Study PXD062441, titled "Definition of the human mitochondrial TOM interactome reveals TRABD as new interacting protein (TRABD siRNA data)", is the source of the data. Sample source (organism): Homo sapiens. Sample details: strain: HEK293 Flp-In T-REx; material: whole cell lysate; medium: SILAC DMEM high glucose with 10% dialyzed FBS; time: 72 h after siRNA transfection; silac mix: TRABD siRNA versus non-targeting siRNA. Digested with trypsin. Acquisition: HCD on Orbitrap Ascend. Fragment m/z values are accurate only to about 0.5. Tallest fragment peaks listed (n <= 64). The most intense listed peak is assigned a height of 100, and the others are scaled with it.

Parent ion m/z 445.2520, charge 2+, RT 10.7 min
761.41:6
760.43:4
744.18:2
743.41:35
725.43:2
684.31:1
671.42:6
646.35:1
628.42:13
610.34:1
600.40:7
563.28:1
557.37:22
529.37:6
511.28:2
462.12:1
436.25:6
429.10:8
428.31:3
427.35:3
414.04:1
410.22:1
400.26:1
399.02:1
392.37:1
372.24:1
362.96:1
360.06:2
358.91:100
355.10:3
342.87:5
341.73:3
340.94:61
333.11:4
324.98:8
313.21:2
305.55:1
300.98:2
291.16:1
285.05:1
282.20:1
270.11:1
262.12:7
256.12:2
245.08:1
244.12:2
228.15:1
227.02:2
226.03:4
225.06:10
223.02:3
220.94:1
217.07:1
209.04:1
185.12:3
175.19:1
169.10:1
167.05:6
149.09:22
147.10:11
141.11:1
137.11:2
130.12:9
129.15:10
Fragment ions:
mz,ion
147.10,y1
262.12,y2
428.31,b4
628.42,b6
743.41,b7
129.15,y1-H2O
244.12,y2-H2O
600.40,a6
436.25,precursor-H2O++
Proposed peptide: LINSSLDK (95%)
Matched intensity: 22%; Backbone bonds with an ion: 3 of 7; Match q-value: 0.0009; Species: Homo sapiens